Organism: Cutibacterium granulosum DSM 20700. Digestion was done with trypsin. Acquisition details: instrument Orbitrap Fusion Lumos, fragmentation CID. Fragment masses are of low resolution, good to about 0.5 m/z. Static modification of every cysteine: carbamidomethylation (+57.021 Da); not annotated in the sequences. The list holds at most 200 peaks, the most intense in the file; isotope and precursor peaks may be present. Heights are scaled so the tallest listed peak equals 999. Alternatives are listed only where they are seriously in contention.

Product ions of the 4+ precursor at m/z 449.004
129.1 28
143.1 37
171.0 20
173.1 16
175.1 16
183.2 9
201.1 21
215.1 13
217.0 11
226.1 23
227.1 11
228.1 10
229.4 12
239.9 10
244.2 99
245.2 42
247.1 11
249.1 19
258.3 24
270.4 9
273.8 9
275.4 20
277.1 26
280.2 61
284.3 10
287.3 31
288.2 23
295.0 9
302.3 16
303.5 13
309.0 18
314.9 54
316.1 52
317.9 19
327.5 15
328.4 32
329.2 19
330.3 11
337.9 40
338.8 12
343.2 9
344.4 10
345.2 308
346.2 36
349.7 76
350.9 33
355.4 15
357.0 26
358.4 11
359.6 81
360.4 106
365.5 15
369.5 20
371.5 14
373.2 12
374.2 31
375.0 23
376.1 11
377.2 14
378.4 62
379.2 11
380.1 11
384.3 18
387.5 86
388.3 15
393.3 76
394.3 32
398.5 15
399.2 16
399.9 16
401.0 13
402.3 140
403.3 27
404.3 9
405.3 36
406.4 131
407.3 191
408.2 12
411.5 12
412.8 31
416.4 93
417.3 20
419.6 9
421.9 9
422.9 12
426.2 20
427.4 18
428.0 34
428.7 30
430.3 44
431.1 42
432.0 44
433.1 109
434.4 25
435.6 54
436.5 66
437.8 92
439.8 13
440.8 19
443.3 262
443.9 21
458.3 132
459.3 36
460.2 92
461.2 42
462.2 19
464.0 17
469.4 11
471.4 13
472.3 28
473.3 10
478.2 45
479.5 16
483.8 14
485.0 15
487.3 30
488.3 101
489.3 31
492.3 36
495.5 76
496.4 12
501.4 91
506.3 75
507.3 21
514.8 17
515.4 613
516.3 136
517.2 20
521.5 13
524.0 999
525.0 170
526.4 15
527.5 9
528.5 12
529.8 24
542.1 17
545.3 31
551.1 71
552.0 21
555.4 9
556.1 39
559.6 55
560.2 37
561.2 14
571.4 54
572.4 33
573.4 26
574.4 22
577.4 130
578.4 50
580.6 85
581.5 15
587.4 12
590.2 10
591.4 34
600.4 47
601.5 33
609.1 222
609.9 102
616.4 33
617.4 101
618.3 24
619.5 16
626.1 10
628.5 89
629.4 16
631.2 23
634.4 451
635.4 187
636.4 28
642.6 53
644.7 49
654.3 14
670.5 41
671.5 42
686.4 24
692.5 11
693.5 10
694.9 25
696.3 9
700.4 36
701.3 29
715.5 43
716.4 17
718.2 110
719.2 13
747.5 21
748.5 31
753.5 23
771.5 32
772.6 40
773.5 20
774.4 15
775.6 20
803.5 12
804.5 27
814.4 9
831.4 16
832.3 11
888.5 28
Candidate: KYLTAGIGVHHAGMLPK
Match probability: 99%
Modifications: none
Chemical formula: C82H133N23O20S
Theoretical neutral mass: 1791.9818 Da
Bond coverage: 11 of 16
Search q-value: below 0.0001
Precursor neutral mass: 1791.987 Da
Residues whose order the peaks leave open: K1-Y2, V9-H10, H11-A12, M14-L15, P16-K17
Fragment annotation: 244.2 y(2), 488.3 y(4), 545.3 y(5), 753.5 y(7), 524.0 y(10)++, 609.1 y(12)++, 406.4 y(12)+++, 501.4 y(15)+++, 405.3 b(3), 506.3 b(4), 577.4 b(5), 634.4 b(6), 747.5 b(7), 804.5 b(8), 617.4 b(6)-NH3, 443.3 b(9)-H2O++, 580.6 y(11)++ or b(11)-H2O++, 507.3 b(4) isotope, 578.4 b(5) isotope, 618.3 b(6)-NH3 isotope, 635.4 b(6) isotope